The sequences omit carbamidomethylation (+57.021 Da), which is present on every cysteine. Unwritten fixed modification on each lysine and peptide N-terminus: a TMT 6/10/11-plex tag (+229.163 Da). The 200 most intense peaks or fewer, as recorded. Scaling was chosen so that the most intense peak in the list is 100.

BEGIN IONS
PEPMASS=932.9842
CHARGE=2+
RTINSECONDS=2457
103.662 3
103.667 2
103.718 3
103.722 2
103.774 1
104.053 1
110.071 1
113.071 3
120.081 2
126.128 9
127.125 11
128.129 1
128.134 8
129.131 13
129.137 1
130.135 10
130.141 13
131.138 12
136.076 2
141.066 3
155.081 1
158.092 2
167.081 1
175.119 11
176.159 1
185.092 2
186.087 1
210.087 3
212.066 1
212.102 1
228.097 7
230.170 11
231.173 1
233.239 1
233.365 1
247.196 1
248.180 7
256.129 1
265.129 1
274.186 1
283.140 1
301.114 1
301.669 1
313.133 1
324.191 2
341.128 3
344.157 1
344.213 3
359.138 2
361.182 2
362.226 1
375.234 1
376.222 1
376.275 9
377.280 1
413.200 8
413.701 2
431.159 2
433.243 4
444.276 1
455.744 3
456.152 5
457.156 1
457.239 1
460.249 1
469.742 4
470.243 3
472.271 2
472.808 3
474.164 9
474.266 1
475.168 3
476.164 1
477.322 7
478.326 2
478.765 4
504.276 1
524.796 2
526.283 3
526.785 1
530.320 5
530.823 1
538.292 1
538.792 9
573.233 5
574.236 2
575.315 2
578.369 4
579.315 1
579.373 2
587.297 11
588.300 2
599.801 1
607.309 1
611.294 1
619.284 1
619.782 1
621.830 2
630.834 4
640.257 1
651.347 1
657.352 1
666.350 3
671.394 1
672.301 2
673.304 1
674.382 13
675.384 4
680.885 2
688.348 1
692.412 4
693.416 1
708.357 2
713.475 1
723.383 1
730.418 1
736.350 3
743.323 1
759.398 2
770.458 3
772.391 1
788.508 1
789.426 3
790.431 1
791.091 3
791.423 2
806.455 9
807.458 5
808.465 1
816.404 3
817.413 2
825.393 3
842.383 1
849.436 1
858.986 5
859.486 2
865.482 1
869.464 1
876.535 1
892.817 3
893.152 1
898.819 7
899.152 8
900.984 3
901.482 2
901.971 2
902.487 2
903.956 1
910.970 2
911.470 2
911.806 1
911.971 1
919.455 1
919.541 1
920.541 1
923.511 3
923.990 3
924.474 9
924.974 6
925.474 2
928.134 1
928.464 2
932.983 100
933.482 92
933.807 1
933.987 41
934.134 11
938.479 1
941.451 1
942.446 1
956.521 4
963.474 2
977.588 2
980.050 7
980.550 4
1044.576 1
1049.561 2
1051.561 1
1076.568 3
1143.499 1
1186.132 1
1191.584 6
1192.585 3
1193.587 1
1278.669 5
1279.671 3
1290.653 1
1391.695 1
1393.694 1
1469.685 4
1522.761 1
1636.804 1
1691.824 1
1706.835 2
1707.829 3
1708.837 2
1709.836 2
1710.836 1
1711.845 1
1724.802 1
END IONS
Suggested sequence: NQDTQFIDVTLGER
Est. probability: 99%
Alternatives: none in contention
Modified residues: only the fixed ones
Precursor mass error: +0.5 ppm
Backbone bonds with an ion: 11 of 13
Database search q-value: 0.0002
Source protein: Probable periplasmic serine endoprotease DegP-like (DQK91_11640, A0A6P1ZI47)
Taxon: Oceanidesulfovibrio marinus
Fragment annotation: 932.983 -> precursor++ | 933.482 -> precursor++ 13C | 933.987 -> precursor++ 13C2 | 674.382 -> y6+ | 129.131 -> reporter | 130.141 -> reporter | 131.138 -> reporter | 175.119 -> y1+ | 230.170 -> tag ion | 127.125 -> reporter | 587.297 -> b3+ | 130.135 -> reporter | 126.128 -> reporter | 924.474 -> precursor-NH3++ | 128.134 -> reporter | 924.974 -> precursor-NH3++ 13C | 1191.584 -> b8+ | 1278.669 -> y11+ | 630.834 -> y11-H2O++ | 675.384 -> y6+ 13C | 344.213 -> b1+ | 1279.671 -> y11+ 13C | 1192.585 -> b8+ 13C | 816.404 -> b5+ | 472.271 -> b2+ | 963.474 -> b6+ | 588.300 -> b3+ 13C | 817.413 -> b5+ 13C | 361.182 -> y3+ | 902.487 -> y8+ | 120.081 -> immonium F | 575.315 -> y5+ | 1049.561 -> y9+ | 158.092 -> y1-NH3+ | 925.474 -> precursor-NH3++ 13C2 | 344.157 -> y3-NH3+ | 1393.694 -> y12+ | 474.266 -> y4+ | 1290.653 -> b9+ | 129.137 -> reporter | 1193.587 -> b8+ 13C2 | 128.129 -> reporter | 231.173 -> tag ion 13C | 688.348 -> b4+ | 657.352 -> y6-NH3+ | 457.239 -> y4-NH3+ | 444.276 -> a2+ | 1391.695 -> b10+

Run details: Biological source: Oceanidesulfovibrio marinus. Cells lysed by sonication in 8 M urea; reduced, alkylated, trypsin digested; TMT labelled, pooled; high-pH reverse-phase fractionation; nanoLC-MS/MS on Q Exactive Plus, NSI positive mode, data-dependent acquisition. Conditions of this sample: run type: fraction series; strain: CS1; material: cells. The enzyme used for digestion was trypsin. Instrument: Q Exactive Plus; fragmentation: HCD.